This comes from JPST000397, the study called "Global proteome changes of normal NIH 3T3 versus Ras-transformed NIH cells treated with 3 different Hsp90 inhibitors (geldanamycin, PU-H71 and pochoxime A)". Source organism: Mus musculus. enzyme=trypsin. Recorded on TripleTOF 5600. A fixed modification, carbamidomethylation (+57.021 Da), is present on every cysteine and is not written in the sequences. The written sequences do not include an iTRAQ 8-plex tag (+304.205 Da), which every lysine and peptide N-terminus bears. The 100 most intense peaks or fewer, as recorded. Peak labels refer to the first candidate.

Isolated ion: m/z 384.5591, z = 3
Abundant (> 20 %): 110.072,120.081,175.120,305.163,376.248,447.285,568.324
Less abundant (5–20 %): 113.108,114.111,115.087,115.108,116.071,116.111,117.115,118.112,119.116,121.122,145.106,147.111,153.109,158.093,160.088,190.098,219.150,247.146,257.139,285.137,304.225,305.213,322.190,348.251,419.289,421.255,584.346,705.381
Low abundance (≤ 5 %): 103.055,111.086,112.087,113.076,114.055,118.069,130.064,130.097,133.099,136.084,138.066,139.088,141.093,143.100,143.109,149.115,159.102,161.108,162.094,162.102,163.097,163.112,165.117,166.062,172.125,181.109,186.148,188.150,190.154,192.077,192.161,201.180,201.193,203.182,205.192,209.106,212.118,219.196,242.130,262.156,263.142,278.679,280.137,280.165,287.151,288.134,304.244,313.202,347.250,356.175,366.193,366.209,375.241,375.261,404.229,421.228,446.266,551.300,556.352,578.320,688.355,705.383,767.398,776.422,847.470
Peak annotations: 110.072 imm H, 112.087 imm R-NH3, 113.108 reporter ion, 114.111 reporter ion, 115.108 reporter ion, 116.111 reporter ion, 117.115 reporter ion, 118.112 reporter ion, 119.116 reporter ion, 121.122 reporter ion, 158.093 y1-NH3, 175.120 y1, 219.150 int(FV-CO), 247.146 int(FV), 257.139 int(HF-CO), 285.137 int(HF), 305.163 y2-NH3, 305.213 cleaved tag, 322.190 y2, 348.251 a1, 366.209 b4 2+, 376.248 b1, 404.229 y3-NH3, 419.289 a2, 421.255 y3, 447.285 b2, 551.300 y4-NH3, 556.352 a3, 568.324 y4, 584.346 b3, 688.355 y5-NH3, 705.383 y5, 776.422 y6
Peptide: AAHFVFR
Confidence in the match: 0.99
Runners-up: nothing close
Modified residues: only the fixed ones; Elemental formula: C48[13C]7H82N15[15N]O11; Calculated mass: 1150.6554 Da; Error: +0.0 ppm; Explained intensity: 69%; Bonds covered: 6 of 6; From protein: Neural cell adhesion molecule 1 (Ncam1, P13595); Residues: 685-691